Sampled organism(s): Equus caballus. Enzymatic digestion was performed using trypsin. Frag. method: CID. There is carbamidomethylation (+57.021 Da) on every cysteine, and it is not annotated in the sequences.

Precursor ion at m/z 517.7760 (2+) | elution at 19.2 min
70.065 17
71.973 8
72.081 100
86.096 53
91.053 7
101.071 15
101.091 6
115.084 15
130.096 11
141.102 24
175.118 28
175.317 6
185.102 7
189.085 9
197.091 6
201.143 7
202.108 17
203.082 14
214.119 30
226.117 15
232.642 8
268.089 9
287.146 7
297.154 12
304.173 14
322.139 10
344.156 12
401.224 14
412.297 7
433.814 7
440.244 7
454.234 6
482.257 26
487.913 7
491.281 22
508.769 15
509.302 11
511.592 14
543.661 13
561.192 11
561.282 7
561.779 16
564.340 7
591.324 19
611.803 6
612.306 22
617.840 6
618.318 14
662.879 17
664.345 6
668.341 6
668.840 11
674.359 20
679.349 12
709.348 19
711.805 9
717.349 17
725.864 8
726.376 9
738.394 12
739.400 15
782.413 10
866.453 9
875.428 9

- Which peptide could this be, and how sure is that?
  APQFTMLAR (very high, 99%)

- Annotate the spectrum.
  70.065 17 immonium P
71.973 8 n/a
72.081 100 n/a
86.096 53 immonium L/I
91.053 7 n/a
101.071 15 immonium Q
101.091 6 n/a
115.084 15 n/a
130.096 11 n/a
141.102 24 a2+
175.118 28 y1+
175.317 6 n/a
185.102 7 n/a
189.085 9 n/a
197.091 6 n/a
201.143 7 n/a
202.108 17 n/a
203.082 14 n/a
214.119 30 n/a
226.117 15 n/a
232.642 8 n/a
268.089 9 n/a
287.146 7 n/a
297.154 12 b3+
304.173 14 n/a
322.139 10 n/a
344.156 12 n/a
401.224 14 n/a
412.297 7 n/a
433.814 7 n/a
440.244 7 n/a
454.234 6 n/a
482.257 26 y8++
487.913 7 n/a
491.281 22 n/a
508.769 15 precursor-H2O++
509.302 11 n/a
511.592 14 n/a
543.661 13 n/a
561.192 11 n/a
561.282 7 n/a
561.779 16 n/a
564.340 7 n/a
591.324 19 y5+
611.803 6 n/a
612.306 22 n/a
617.840 6 n/a
618.318 14 n/a
662.879 17 n/a
664.345 6 n/a
668.341 6 n/a
668.840 11 n/a
674.359 20 n/a
679.349 12 n/a
709.348 19 n/a
711.805 9 n/a
717.349 17 n/a
725.864 8 n/a
726.376 9 n/a
738.394 12 y6+
739.400 15 n/a
782.413 10 n/a
866.453 9 y7+
875.428 9 n/a

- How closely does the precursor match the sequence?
  Taking 517.7762 as the calculated m/z, the error equals -0.4 ppm.

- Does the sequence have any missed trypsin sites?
  Missed sites: 0.